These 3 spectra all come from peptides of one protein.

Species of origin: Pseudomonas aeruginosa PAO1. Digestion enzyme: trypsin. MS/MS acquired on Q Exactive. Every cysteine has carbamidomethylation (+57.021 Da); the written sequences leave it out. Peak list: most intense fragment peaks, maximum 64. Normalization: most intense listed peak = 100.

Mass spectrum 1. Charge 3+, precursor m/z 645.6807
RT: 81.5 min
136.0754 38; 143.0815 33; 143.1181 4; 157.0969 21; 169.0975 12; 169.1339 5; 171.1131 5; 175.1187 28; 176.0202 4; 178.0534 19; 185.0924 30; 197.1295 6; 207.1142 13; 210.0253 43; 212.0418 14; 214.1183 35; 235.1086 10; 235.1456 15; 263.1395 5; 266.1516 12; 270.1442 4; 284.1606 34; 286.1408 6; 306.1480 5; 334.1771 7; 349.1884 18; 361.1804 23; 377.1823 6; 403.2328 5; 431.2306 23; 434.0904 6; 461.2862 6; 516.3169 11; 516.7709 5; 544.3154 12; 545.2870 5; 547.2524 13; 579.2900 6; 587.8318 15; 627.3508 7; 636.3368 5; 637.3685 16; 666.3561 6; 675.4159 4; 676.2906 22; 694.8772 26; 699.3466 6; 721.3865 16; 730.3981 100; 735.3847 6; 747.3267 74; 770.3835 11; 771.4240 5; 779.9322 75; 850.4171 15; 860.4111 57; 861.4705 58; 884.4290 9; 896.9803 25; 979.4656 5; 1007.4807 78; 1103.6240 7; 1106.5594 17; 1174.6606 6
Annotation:
ion	m/z
y4	461.2862
y6 +TI	675.4159
y8 +GE	861.4705
y10 +NK	1103.6240
y11 +A	1174.6606
y11^2	587.8318
y12^2 +V	637.3685
y13^2 +D	694.8772
y14^2 +A	730.3981
y15^2 +V	779.9322
y17^2 +AY	896.9803
b2 +AA	143.0815
b3 +A	214.1183
b4 +Y	377.1823
y14-H2O^2	721.3865
y15-NH3^2	771.4240
a4	349.1884
int. VAD	286.1408
int. AAY	306.1480
int. AYV	334.1771
Imm-Y	136.0754
Sequence: AAAYVADVANKGETIASRK, secure

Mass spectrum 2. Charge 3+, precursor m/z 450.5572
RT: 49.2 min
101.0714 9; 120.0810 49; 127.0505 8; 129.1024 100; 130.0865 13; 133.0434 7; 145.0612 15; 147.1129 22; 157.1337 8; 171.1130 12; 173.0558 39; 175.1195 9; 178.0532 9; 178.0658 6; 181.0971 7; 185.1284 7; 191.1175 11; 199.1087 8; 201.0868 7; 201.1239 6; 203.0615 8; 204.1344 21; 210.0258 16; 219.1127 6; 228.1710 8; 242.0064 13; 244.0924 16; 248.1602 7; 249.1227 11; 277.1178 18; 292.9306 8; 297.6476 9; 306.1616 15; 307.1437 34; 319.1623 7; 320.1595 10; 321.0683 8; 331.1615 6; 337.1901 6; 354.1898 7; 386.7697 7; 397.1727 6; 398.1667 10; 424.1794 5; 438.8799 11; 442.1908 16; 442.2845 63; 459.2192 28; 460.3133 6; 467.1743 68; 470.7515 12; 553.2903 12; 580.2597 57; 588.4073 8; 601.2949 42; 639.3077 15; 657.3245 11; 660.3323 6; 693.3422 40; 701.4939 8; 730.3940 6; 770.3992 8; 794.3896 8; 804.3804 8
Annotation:
ion	m/z
y1 +K	147.1129
y2 +C	307.1437
y3 +C	467.1743
y4 +I	580.2597
y5 +L	693.3422
y6 +T	794.3896
b3 +KSD	331.1615
b4 +Q	459.2192
b6 +PT	657.3245
b7 +L	770.3992
y1-H2O	129.1024
y1-NH3	130.0865
b2-NH3	199.1087
b4-NH3	442.1908
b6-H2O	639.3077
b6-H2O^2	320.1595
Imm-Q	101.0714
Imm-C(cam)	133.0434
Sequence: KSDQPTLICCK, secure

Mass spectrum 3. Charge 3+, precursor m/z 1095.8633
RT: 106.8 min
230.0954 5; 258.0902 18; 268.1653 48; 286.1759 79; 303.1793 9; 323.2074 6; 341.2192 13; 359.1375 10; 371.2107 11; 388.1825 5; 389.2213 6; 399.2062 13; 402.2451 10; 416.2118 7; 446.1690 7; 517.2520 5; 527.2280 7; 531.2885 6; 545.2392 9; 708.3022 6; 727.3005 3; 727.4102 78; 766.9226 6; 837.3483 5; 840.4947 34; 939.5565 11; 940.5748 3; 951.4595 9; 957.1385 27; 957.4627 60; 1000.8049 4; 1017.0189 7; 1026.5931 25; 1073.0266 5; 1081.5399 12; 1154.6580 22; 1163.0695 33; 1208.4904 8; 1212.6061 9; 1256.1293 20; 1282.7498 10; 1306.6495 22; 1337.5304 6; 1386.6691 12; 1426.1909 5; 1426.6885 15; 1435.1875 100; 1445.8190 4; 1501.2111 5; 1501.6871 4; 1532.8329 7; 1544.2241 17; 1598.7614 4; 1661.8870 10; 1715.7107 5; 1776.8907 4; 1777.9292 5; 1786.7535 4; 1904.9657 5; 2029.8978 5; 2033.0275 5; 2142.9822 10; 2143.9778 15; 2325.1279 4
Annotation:
ion	m/z
y3 +GAR	303.1793
y4 +V	402.2451
y5 +E	531.2885
y7 +PV	727.4102
y8 +L	840.4947
y9 +V	939.5565
y10 +S	1026.5931
y11 +Q	1154.6580
y12 +K	1282.7498
y13 +Y	1445.8190
y14 +S	1532.8329
y14^2	766.9226
y15 +E	1661.8870
y17 +QD	1904.9657
y18 +Q	2033.0275
y18^2	1017.0189
y19^2 +E	1081.5399
y20 +Y	2325.1279
y20^2	1163.0695
y21^2 +V	1212.6061
y22^2 +S	1256.1293
y23^2 +T	1306.6495
y24^2 +C	1386.6691
y25^2 +P	1435.1875
y26^3 +M	1000.8049
y27^2 +S	1544.2241
b3 +VVS	286.1759
y19-NH3^2	1073.0266
y25-H2O^2	1426.1909
y25-NH3^2	1426.6885
b3-H2O	268.1653
b4-H2O	399.2062
int. PC-CO	230.0954
int. PC	258.0902
int. PCT	359.1375
int. PCTS	446.1690
int. PCTSV	545.2392
int. PCTSVY	708.3022
Sequence: VVSMPCTSVYEQQDESYKQSVLPVEVGAR, secure

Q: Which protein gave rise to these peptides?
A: Transketolase (tktA, Q9I5Y8).

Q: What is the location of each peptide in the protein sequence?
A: KSDQPTLICCK (233-243), AAAYVADVANKGETIASRK (340-358), VVSMPCTSVYEQQDESYKQSVLPVEVGAR (580-608).

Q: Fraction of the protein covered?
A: 59 of 665 residues covered (9%).